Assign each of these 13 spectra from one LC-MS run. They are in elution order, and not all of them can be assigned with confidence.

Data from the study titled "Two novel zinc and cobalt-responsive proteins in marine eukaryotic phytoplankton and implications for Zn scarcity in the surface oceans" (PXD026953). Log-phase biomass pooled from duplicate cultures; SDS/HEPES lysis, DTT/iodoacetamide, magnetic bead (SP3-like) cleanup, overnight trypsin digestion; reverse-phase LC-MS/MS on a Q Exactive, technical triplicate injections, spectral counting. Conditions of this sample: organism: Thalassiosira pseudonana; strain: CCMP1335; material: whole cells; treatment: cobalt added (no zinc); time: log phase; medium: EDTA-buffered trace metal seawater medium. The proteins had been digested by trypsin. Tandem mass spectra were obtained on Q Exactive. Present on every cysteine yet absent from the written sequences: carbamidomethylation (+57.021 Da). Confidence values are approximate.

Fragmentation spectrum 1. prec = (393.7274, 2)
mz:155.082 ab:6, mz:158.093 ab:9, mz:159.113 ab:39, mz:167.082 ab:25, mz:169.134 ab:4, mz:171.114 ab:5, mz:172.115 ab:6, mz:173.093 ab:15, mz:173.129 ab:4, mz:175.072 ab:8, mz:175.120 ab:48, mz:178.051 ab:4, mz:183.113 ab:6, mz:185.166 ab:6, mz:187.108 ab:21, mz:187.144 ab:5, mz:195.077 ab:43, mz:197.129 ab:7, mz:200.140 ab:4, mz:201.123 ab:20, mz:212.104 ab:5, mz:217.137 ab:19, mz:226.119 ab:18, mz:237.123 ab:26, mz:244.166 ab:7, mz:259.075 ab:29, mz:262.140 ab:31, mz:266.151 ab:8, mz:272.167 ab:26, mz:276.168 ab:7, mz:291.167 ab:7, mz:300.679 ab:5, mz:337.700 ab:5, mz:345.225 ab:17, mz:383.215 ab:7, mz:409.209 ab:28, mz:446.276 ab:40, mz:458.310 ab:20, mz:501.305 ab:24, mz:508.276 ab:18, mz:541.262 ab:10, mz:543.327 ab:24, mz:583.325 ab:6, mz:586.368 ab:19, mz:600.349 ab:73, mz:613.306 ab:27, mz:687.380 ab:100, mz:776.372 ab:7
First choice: VSGPGLTR - 99%
Modifications: none | Formula: C33H59N11O11 | Intensity explained: 48% | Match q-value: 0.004 | From protein: Mitochondrial import inner membrane translocase subunit TIM22 (THAPSDRAFT_20945, B8BRM2)
Fragment annotation: 155.08 -> internal-GP, 158.09 -> y1-NH3, 159.11 -> a2, 171.11 -> internal-GL, 175.12 -> y1, 187.11 -> b2, 212.10 -> internal-GPG, 226.12 -> b3-H2O, 272.17 -> y5^2+, 276.17 -> y2, 300.68 -> y6^2+, 446.28 -> y4, 543.33 -> y5, 583.33 -> y6-NH3, 600.35 -> y6, 687.38 -> y7

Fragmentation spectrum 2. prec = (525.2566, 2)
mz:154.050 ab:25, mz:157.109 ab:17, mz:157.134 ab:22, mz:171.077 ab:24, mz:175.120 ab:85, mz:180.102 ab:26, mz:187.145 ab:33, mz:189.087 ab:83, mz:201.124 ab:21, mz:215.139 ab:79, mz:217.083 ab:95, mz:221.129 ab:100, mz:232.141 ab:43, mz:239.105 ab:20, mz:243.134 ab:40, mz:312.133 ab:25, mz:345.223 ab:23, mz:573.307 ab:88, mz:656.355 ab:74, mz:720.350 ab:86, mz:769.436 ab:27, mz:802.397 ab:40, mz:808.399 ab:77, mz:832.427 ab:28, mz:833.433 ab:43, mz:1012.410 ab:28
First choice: SELM(+15.99)NNLGR - 99%
Modifications: oxidation on M4 | Formula: C41H72N14O16S | Intensity explained: 57% | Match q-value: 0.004 | From protein: Heat shock protein (THAPSDRAFT_268500, B8BY36)
Fragment annotation: 157.11 -> y1-H2O, 175.12 -> y1, 189.09 -> a2, 215.14 -> internal-EL-CO, 217.08 -> b2, 232.14 -> y2, 243.13 -> internal-EL, 345.22 -> y3, 573.31 -> y5, 720.35 -> y6, 769.44 -> y7-CH4SO, 833.43 -> y7

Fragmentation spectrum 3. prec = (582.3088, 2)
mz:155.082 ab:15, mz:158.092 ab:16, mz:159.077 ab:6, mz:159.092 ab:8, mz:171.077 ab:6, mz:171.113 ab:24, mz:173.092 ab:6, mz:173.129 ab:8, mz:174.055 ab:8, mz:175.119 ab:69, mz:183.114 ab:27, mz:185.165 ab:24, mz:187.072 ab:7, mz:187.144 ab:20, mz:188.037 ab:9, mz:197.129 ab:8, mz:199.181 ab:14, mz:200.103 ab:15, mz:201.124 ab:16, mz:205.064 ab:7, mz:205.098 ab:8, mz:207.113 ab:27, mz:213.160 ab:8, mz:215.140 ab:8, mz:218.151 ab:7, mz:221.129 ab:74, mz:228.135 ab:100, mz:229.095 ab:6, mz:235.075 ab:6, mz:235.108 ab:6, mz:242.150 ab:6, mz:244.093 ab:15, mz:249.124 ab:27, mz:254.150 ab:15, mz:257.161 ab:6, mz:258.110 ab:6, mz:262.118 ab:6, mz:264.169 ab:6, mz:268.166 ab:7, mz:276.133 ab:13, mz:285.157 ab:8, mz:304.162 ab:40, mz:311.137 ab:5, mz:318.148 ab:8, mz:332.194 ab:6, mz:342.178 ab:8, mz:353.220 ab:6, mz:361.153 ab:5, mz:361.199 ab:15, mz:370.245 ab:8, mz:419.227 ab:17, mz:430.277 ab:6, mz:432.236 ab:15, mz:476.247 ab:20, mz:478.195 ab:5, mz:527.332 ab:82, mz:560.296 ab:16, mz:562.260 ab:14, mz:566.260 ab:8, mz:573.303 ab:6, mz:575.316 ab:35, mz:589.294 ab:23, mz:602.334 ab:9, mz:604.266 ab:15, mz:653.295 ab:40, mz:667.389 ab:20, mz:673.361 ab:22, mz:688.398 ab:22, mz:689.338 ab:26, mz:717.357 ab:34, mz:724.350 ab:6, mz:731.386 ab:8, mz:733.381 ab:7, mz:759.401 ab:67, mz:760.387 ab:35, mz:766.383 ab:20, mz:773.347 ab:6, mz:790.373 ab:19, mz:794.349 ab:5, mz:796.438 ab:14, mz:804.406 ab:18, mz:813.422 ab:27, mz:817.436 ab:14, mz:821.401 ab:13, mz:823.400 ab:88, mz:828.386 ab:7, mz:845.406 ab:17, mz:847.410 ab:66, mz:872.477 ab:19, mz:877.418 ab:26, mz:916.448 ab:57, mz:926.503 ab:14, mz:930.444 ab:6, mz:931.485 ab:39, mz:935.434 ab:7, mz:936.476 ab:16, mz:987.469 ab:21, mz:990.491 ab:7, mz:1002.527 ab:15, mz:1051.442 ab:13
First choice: AGVIGLSM(+15.99)SNAK - 99%
Modifications: oxidation on M8 | Formula: C48H86N14O17S | Intensity explained: 22% | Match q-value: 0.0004 | From protein: 3-oxoacyl-[acyl-carrier-protein] reductase (THAPSDRAFT_270321, B8BTK3)
Fragment annotation: 201.12 -> y2-NH3, 218.15 -> y2, 228.14 -> b3, 318.15 -> y6-H2O^2+, 332.19 -> y3, 419.23 -> y4, 566.26 -> y5, 573.30 -> p-H2O^2+, 589.29 -> y6-CH4SO, 653.30 -> y6, 759.40 -> y8-CH4SO, 766.38 -> y7, 823.40 -> y8, 936.48 -> y9

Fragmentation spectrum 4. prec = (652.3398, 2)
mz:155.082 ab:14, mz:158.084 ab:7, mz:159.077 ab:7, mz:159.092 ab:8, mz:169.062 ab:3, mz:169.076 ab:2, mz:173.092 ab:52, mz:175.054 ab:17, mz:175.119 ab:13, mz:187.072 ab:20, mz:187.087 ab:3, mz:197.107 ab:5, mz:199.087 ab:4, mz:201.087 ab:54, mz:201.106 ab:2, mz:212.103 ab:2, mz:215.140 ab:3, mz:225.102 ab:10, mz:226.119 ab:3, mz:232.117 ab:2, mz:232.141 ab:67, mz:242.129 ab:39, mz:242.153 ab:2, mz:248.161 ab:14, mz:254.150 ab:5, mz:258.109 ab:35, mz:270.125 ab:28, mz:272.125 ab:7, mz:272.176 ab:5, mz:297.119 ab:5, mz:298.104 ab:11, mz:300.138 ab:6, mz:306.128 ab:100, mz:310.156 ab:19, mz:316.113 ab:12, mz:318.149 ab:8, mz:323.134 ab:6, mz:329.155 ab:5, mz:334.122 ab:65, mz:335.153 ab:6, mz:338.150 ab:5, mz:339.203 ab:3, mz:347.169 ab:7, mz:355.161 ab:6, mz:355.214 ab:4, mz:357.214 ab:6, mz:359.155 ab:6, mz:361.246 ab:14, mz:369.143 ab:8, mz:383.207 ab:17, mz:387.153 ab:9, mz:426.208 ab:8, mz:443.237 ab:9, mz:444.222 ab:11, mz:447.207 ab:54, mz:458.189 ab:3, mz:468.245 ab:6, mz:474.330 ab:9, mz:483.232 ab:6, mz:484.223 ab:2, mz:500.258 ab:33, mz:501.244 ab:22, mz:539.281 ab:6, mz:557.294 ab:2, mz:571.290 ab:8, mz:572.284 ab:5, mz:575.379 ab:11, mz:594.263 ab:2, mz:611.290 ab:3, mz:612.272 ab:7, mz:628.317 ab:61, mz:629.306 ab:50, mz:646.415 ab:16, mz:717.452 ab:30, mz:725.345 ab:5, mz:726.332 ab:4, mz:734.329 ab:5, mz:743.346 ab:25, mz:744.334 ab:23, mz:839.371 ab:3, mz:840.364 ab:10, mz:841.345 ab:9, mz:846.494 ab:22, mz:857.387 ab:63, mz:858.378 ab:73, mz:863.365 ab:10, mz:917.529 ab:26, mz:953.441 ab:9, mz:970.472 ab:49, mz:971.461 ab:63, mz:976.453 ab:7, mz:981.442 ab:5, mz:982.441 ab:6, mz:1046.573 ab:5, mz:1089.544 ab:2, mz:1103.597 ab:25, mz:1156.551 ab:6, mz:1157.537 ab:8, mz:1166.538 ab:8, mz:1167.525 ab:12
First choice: AEGEAEAATIITK - 99%
Modifications: none | Formula: C55H94N14O22 | Intensity explained: 23% | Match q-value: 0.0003 | From protein: Prohibitin (THAPSDRAFT_26224, B8C0Q3)
Fragment annotation: 173.09 -> a2, 201.09 -> b2, 248.16 -> y2, 258.11 -> b3, 272.13 -> internal-AEA, 298.10 -> internal-EGE-H2O, 316.11 -> internal-EGE, 357.21 -> internal-AATI, 359.16 -> a4, 361.25 -> y3, 369.14 -> b4-H2O, 387.15 -> b4, 458.19 -> b5, 474.33 -> y4, 575.38 -> y5, 646.42 -> y6, 717.45 -> y7, 846.49 -> y8, 917.53 -> y9, 1046.57 -> y10, 1103.60 -> y11

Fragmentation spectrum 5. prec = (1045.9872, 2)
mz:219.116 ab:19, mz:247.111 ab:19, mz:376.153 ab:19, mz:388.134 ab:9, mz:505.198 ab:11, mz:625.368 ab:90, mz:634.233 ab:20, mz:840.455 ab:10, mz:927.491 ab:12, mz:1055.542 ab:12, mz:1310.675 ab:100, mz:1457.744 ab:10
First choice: M(+15.99)VEEEFPSAGASSGAPPAAAAK - 90%
Modifications: oxidation on M1 | Formula: C89H139N23O33S | Intensity explained: 100% | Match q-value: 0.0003 | From protein: Peptidase M16 N-terminal domain-containing protein (THAPSDRAFT_23111, B8C5T0)
Fragment annotation: 219.12 -> a2, 247.11 -> b2, 376.15 -> b3, 388.13 -> internal-EEE, 505.20 -> b4, 625.37 -> y7, 634.23 -> b5, 840.46 -> y10, 927.49 -> y11, 1055.54 -> y13, 1310.68 -> y16, 1457.74 -> y17

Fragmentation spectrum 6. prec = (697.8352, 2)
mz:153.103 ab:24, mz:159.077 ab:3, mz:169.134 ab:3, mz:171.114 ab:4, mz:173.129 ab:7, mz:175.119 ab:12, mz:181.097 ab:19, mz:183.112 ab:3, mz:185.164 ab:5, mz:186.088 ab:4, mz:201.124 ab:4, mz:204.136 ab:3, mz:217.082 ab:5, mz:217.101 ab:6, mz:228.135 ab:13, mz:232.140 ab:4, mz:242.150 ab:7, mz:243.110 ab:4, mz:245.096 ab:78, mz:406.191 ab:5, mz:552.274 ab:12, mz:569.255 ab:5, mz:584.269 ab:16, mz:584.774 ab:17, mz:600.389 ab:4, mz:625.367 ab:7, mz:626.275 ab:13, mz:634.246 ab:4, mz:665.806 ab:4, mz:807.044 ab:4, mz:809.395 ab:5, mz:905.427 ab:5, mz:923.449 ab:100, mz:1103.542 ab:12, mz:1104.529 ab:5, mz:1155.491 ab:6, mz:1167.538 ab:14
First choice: GAVPM(+15.99)PSIGYGSDK - 90%
Modifications: oxidation on M5 | Formula: C60H95N15O21S | Intensity explained: 48% | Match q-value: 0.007 | From protein: RL32, ribosomal protein 32 60S large ribosomal subunit (RL32, B8C9W9)
Fragment annotation: 228.14 -> b3, 406.19 -> y4, 552.27 -> y11-CH4SO^2+, 569.26 -> y5, 584.27 -> y11^2+, 584.77 -> y11^2+ M+1, 626.28 -> y6, 905.43 -> y9-H2O, 923.45 -> y9, 1103.54 -> y11-CH4SO, 1167.54 -> y11

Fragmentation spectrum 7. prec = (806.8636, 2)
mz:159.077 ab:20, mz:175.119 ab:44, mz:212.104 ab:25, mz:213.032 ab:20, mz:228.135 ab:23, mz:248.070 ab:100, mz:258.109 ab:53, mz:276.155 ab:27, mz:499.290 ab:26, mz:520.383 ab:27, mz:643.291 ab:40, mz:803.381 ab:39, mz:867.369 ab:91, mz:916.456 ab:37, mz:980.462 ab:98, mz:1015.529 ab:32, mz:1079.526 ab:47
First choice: SCTGQVIM(+15.99)TDLDEK - 90%
Modifications: oxidation on M8 | Formula: C64H109N17O27S2 | Intensity explained: 69% | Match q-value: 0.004 | From protein: SSD domain-containing protein (THAPSDRAFT_21161, B8BTM9)
Fragment annotation: 159.08 -> internal-TG, 228.14 -> internal-QV, 248.07 -> b2, 276.16 -> y2, 803.38 -> y7-CH4SO, 867.37 -> y7, 916.46 -> y8-CH4SO, 980.46 -> y8, 1015.53 -> y9-CH4SO, 1079.53 -> y9

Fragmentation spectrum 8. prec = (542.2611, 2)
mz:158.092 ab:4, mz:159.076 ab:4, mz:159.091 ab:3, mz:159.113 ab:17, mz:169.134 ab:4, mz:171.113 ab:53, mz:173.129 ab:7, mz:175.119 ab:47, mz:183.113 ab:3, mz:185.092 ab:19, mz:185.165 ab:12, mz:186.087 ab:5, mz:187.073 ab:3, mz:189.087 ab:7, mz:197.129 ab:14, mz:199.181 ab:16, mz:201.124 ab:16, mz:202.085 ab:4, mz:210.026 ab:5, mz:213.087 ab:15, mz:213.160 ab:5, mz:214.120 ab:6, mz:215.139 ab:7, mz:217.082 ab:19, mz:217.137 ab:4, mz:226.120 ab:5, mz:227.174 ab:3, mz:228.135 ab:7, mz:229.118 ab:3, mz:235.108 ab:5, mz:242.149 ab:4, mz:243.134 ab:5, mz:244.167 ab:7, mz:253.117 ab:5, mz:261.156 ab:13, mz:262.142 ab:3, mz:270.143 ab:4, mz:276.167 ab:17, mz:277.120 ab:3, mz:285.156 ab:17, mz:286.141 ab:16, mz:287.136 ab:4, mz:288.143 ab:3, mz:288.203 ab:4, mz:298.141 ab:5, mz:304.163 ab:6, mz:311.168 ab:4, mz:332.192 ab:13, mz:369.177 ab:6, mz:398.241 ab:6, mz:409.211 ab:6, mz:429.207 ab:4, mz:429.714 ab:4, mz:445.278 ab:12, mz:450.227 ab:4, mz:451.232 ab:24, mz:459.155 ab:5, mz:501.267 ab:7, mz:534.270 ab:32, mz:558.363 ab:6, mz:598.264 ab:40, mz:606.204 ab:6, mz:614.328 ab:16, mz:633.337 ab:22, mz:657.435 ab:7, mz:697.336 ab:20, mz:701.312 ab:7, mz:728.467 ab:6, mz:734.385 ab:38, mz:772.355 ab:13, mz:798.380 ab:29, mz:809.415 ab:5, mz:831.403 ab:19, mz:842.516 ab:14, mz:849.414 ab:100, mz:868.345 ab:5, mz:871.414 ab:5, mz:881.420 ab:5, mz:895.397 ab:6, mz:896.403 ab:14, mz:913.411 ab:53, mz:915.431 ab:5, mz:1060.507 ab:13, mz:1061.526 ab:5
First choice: GIDTVM(+15.99)FER - 99%
Modifications: oxidation on M6 | Formula: C46H74N12O16S | Intensity explained: 49% | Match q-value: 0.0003
Fragment annotation: 158.09 -> y1-NH3, 171.11 -> b2, 175.12 -> y1, 286.14 -> b3, 287.14 -> y2-NH3, 304.16 -> y2, 369.18 -> b4-H2O, 451.23 -> y3, 534.27 -> y4-CH4SO, 598.26 -> y4, 633.34 -> y5-CH4SO, 697.34 -> y5, 734.39 -> y6-CH4SO, 798.38 -> y6, 849.41 -> y7-CH4SO, 895.40 -> y7-H2O, 913.41 -> y7

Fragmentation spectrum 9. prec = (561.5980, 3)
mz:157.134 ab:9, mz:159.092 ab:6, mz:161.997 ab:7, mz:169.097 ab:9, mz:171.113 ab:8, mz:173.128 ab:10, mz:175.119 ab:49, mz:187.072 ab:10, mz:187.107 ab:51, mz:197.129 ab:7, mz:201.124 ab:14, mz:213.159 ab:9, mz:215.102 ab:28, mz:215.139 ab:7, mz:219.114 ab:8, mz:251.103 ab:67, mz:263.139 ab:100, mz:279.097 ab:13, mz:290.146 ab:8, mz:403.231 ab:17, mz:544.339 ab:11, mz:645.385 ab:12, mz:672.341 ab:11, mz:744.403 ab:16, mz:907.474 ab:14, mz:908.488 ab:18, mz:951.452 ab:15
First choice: DYTPANNYNNLLDR - 90%
Modifications: none | Formula: C72H107N21O26 | Intensity explained: 35% | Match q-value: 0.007
Fragment annotation: 175.12 -> y1, 251.10 -> a2, 279.10 -> b2, 290.15 -> y2, 403.23 -> y3, 744.40 -> y6, 907.47 -> y7

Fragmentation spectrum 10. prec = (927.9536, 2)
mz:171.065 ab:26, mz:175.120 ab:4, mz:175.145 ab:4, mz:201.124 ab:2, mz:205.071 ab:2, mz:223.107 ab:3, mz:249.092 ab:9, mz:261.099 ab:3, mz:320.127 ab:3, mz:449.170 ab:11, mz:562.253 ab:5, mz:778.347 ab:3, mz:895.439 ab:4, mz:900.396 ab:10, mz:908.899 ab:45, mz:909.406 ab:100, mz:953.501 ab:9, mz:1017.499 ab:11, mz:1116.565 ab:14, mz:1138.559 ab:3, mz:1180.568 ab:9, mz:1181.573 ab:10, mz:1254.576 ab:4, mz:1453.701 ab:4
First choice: M(+15.99)TAELIYPVAIEEGM(+15.99)R - 90%
Modifications: oxidation on M1 and oxidation on M15 | Formula: C80H131N19O27S2 | Intensity explained: 29% | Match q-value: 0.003
Fragment annotation: 175.12 -> y1, 249.09 -> b2, 320.13 -> b3, 449.17 -> b4, 562.25 -> b5, 953.50 -> y9-CH4SO, 1017.50 -> y9, 1116.57 -> y10-CH4SO, 1180.57 -> y10, 1181.57 -> y10 M+1

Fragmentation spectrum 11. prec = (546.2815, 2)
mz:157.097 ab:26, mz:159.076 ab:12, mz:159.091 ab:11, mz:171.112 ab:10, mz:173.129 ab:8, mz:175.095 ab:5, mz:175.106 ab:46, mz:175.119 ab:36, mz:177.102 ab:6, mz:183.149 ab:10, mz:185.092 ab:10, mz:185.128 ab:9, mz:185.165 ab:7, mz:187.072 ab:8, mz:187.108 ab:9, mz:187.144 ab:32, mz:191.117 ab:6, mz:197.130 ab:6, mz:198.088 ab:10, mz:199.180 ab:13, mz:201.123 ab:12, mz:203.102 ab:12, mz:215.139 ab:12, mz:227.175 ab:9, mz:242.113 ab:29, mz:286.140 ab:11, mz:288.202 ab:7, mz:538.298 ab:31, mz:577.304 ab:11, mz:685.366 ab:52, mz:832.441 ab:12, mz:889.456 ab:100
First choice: TTGFFSLYR - 99%
Modifications: none | Formula: C52H74N12O14 | Intensity explained: 62% | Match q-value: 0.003
Fragment annotation: 159.08 -> internal-TG, 173.13 -> internal-SL-CO, 175.11 -> a2, 175.12 -> y1, 185.09 -> b2-H2O, 201.12 -> internal-SL, 203.10 -> b2, 242.11 -> b3-H2O, 538.30 -> y4, 685.37 -> y5, 832.44 -> y6, 889.46 -> y7

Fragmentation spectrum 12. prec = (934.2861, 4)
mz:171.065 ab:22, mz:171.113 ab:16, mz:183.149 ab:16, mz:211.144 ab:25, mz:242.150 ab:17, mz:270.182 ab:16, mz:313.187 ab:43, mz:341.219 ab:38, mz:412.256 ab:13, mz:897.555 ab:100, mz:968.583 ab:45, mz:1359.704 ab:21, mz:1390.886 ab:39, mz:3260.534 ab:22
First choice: AVVAAPSTPVEKDPNAGTVGVALGAAPLLVAPLVALSAAR - 60%
Fragment annotation: 171.11 -> b2, 183.15 -> internal-PL-CO, 211.14 -> internal-PL, 242.15 -> internal-VAA, 270.18 -> b3, 313.19 -> internal-ALGA, 341.22 -> b4, 412.26 -> b5, 897.56 -> y9, 968.58 -> y10, 1390.89 -> y14

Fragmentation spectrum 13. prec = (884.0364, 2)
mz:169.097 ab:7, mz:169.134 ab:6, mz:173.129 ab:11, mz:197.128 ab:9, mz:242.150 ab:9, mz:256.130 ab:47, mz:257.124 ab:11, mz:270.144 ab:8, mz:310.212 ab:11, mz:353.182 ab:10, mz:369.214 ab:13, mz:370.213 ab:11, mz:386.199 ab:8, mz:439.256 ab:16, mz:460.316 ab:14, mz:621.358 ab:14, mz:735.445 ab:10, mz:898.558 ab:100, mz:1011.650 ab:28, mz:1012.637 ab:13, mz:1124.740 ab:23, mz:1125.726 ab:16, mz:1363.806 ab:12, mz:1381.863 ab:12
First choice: VSSIQQLIPVLESIIK - 90%
Modifications: none | Formula: C81H143N19O24 | Intensity explained: 73% | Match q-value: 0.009 | From protein: Mitochondrial chaperonin (HSP60, B5YLQ5)
Fragment annotation: 169.10 -> b2-H2O, 169.13 -> internal-PV-CO, 197.13 -> internal-PV, 242.15 -> internal-IQ, 256.13 -> b3-H2O, 257.12 -> internal-QQ, 310.21 -> internal-IPV, 369.21 -> b4-H2O, 439.26 -> internal-PVLE, 460.32 -> y4, 898.56 -> y8, 1011.65 -> y9, 1124.74 -> y10, 1363.81 -> y12-NH3